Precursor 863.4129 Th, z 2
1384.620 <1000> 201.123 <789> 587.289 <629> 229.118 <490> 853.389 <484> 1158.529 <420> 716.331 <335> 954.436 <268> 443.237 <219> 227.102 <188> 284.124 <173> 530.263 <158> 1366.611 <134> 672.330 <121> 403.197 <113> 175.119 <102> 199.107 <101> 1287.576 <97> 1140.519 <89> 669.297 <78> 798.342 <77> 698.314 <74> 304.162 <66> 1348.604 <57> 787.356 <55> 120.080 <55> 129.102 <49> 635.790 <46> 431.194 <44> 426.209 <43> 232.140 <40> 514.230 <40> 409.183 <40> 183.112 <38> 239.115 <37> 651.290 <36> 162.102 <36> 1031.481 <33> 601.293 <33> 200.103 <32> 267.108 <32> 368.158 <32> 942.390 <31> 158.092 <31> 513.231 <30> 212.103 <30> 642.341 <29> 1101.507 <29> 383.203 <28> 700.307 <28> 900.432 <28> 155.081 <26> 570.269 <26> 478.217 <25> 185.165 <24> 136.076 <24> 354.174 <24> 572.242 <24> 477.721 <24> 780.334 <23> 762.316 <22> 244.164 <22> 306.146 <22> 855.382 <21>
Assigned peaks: 175.119: y1 +R, 232.140: y2 +G, 443.237: y4 +PN, 530.263: y5 +S, 587.289: y6 +G, 716.331: y7 +E, 853.389: y8 +H, 954.436: y9 +T, 477.721: y9++, 1101.507: y10 +F, 1158.529: y11 +G, 1287.576: y12 +E, 1384.620: y13 +P, 229.118: b2 +DL, 570.269: b10++, 158.092: y1-NH3, 426.209: y4-NH3, 698.314: y7-H2O, 1140.519: y11-H2O, 1366.611: y13-H2O, 201.123: a2, 199.107: int PE-CO, 212.103: int PN, 227.102: int PE, 239.115: int TH, 267.108: int HE, 284.124: int PEG, 306.146: int GFT, 368.158: int THE, 431.194: int PEGF, 669.297: int PEGFTH, 120.080: F immonium
Putative IDs:
* DLLPEGFTHEGSPNGR (99%)
Calculated mass: 1724.8118 Da
Mass error: -0.3 ppm
Explained intensity: 83%
Bond coverage: 13 of 15
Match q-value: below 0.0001

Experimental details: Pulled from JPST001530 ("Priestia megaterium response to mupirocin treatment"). Origin (species): Priestia megaterium NBRC 15308 = ATCC 14581. Digested with trypsin. The measurements were made on Q Exactive.